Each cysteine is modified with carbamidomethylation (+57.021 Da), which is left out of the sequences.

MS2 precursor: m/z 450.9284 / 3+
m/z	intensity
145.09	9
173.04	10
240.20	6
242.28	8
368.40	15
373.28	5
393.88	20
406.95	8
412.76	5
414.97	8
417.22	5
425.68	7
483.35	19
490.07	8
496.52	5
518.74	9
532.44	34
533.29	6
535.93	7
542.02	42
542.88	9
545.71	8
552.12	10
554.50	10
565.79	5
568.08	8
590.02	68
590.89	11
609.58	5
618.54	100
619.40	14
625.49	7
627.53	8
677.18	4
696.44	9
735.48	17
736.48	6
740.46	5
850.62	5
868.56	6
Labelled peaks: 618.54 is b13 2+; 590.02 is y12 2+; 393.88 is y12 3+; 483.35 is y5 or b10 2+; 554.50 is y11 2+ or b12 2+; 173.04 is b2; 145.09 is a2; 518.74 is b11 2+; 490.07 is y10 2+; 625.49 is y13 2+; 868.56 is b9; 373.28 is b4; 740.46 is b8
Sequence: TAAEKPAAKPAAKP, 0.99
Elemental formula: C60H103N17O18
Error: -2.5 ppm
Explained intensity: 50%
Bond coverage: 7 of 13
Observed mass: 1349.763 Da
Cleavage: one end was not made by the enzyme

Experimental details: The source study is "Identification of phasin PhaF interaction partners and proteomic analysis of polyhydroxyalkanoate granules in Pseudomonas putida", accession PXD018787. The specimen is from Pseudomonas putida KT2440. Experimental condition: strain: KT2440; material: soluble cell lysate, Ni-Sepharose eluate; treatment: His6-PhaF bait pull-down; medium: M63 nitrogen-limited minimal medium with 15 mM sodium octanoate; time: 24 hours; extract: Ni-Sepharose affinity elution. Cleavage enzyme: trypsin. The mass spectrometer used was LTQ Orbitrap Velos, with CID as the fragmentation method. Fragment tolerance: 0.5 m/z.